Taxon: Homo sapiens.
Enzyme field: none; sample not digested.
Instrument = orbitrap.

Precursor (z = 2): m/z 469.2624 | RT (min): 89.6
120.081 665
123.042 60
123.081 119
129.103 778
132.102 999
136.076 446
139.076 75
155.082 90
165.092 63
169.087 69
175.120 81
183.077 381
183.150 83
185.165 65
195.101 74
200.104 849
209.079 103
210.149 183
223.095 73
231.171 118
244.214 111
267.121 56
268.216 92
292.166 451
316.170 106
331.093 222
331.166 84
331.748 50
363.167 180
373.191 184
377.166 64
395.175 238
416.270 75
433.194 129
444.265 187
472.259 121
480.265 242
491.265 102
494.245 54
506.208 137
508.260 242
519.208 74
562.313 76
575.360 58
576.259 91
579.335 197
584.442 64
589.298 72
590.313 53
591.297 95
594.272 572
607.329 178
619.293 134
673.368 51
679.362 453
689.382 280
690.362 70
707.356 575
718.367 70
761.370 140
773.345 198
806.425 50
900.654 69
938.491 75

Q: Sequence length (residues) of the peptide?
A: Its length is 8 residues.

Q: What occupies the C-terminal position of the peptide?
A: Leucine or isoleucine, L/I.

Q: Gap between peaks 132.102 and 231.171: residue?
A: The interval measures 99.069 and matches valine (V), residue mass 99.068.

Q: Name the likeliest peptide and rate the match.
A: AQYKCLVI
Certainty: 0.99

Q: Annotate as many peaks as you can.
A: 132.102 y1, 136.076 imm(Y), 183.077 b2-NH3, 200.104 b2, 231.171 y2, 316.170 internal-CLV, 363.167 b3, 395.175 internal-YKC, 444.265 internal-KCLV, 491.265 b4, 508.260 internal-YKCL, 575.360 y5, 576.259 b5-H2O, 594.272 b5, 679.362 a6, 707.356 b6, 806.425 b7

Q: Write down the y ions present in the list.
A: y1, y2 and y5.

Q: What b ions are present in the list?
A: b2, b3, b4, b5, b6 and b7.

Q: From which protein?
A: Thymidine kinase, cytosolic (TK1, P04183), residues 46 to 53.